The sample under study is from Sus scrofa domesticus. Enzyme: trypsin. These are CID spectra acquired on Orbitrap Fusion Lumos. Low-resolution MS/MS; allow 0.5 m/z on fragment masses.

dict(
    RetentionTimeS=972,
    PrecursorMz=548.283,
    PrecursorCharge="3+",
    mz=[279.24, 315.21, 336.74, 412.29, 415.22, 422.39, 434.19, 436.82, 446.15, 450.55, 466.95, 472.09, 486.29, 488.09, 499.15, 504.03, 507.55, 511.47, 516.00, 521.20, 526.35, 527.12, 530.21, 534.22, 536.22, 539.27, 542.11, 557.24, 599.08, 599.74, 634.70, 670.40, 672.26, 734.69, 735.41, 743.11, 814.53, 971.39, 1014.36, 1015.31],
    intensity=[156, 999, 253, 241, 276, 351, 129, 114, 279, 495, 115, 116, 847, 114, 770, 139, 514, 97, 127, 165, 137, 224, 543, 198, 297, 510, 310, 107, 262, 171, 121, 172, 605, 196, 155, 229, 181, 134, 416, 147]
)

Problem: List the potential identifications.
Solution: [TMT6plex]-RQDAEAAPEAAER, probability 99%

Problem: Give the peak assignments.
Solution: b3²⁺ = 315.21; y6²⁺ = 336.74; b5²⁺ = 415.22; y4 = 446.15; b6²⁺ = 450.55; y9²⁺ = 472.09; a2 or b7²⁺ = 486.29; y10²⁺ = 507.55; precursor-H2O³⁺ = 542.11; y5-H2O = 557.24; b9²⁺ = 599.74; b10²⁺ = 634.70; b11²⁺ = 670.40; y6 = 672.26; b12²⁺ = 734.69; y7 = 743.11; y8 = 814.53; b7 = 971.39; y10 = 1014.36; y10 iso1 = 1015.31